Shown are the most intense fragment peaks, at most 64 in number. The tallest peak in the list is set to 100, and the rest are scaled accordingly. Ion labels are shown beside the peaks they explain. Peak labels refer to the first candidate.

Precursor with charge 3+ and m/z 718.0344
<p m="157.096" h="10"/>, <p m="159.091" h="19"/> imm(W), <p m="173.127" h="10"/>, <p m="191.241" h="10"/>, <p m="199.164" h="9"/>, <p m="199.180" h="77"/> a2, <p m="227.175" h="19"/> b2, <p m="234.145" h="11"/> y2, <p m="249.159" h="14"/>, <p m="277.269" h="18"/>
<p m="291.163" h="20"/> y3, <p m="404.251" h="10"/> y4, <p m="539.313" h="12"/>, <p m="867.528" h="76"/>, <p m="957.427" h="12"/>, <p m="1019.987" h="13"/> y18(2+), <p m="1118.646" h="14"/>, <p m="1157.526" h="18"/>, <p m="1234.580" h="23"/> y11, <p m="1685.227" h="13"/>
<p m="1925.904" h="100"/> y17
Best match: ILSAAYLWH[+57.0215]NYGNSTIGSK
How sure: very low, 35%
Runners-up: anything else, medium, 65%

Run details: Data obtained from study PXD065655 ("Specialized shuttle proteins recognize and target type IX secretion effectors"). Sample organism: Flavobacterium johnsoniae. The sample: strain: CJ1827 (streptomycin-resistant derivative of ATCC 17061); material: cell lysate; medium: Casitone Yeast Extract (CYE); extract: anti-GFP co-immunoprecipitation after DSSO cross-linking. Digestion enzyme: trypsin. What were the spectra measured on? Q Exactive Plus. Fragment peaks have been charge-reduced to 1+ wherever their charge could be determined.